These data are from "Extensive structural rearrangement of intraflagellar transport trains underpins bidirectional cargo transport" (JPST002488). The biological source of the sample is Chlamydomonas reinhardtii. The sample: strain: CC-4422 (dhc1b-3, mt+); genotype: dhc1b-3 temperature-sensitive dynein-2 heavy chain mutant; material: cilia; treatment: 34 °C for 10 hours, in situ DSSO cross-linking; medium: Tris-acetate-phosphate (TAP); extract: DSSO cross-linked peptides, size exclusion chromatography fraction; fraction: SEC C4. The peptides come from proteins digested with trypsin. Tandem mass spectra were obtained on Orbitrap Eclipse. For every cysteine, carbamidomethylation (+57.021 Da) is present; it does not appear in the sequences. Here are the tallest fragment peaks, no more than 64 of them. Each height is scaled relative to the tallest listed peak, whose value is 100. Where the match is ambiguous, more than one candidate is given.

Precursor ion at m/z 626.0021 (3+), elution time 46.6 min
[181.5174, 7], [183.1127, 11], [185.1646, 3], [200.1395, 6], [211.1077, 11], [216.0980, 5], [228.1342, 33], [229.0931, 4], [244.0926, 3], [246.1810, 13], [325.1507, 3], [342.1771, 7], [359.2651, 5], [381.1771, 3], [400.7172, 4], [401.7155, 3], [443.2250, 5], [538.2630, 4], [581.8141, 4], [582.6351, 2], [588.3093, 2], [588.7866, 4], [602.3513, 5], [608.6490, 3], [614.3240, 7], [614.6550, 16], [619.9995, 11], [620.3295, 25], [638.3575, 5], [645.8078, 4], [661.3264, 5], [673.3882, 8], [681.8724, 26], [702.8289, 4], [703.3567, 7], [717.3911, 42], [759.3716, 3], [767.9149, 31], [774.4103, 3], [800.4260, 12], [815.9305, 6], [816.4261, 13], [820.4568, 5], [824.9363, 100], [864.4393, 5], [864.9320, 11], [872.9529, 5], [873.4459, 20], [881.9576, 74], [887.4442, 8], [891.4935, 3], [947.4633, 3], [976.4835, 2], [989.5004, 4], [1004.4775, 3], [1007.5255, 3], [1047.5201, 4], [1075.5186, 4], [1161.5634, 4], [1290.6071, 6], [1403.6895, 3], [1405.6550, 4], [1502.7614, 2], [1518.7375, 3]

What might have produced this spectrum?
INNTASLRDAFANELVK
Chance of being right: 99%
Close rivals: nothing close

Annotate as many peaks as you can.
a2 200.14; b2-NH3 211.11; internal NT 216.10; b2 228.13; internal NN 229.09; internal NE 244.09; y2 246.18; b3-NH3 325.15; b3 342.18; y3 359.27; b4 443.23; y10++ 581.81; y16+++ 588.31; y5 602.35; precursor-H2O+++ 620.00; precursor-NH3+++ 620.33; y11++ 638.36; y6 673.39; y12++ 681.87; y13++ 717.39; b14++ 759.37; y14++ 767.91; y15-H2O++ 815.93; y15-NH3++ 816.43; y7 820.46; y15++ 824.94; y16-H2O++ 872.95; y16-NH3++ 873.45; y16++ 881.96; y8 891.49; y9-NH3 989.50